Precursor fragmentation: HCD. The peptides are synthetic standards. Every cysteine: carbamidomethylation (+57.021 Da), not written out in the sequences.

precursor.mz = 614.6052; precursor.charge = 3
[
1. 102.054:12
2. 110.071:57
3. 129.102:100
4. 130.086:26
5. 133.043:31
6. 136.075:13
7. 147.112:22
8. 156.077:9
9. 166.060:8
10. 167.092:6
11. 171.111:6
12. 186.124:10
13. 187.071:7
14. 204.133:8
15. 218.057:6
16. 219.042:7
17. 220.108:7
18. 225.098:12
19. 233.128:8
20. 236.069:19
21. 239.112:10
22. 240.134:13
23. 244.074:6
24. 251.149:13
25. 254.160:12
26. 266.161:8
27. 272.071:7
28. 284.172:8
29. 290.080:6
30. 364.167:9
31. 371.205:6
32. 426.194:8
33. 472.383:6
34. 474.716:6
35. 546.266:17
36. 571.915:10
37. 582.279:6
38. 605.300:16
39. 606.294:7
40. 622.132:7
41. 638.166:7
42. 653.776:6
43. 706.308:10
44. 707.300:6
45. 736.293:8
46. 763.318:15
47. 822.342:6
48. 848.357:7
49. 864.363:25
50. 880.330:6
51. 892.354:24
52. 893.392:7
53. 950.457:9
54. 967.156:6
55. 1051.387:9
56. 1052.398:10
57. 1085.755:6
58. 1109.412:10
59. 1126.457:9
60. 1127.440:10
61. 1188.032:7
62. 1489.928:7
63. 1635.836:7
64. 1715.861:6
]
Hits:
#1 RPYECGECGKSFSHK	99%
Elemental formula: C77H116N24O25S2
Calculated mass: 1840.7985 Da
Share of listed intensity explained: 57%
Cleavages seen: 11 of 14
Peak assignments: 129.102 [y1-H2O] | 110.071 [imm H] | 133.043 [imm C(cam)] | 130.086 [y1-NH3] | 864.363 [a7] | 892.354 [b7] | 147.112 [y1] | 546.266 [b4] | 605.300 [y5] | 763.318 [b6] | 136.075 [imm Y] | 102.054 [imm E] | 254.160 [b2] | 706.308 [b5] | 1052.398 [b8] | 1109.412 [b9] | 950.457 [y8] | 284.172 [y2] | 266.161 [y2-H2O] | 848.357 [b14++] | 653.776 [b11-H2O++] | 371.205 [y3]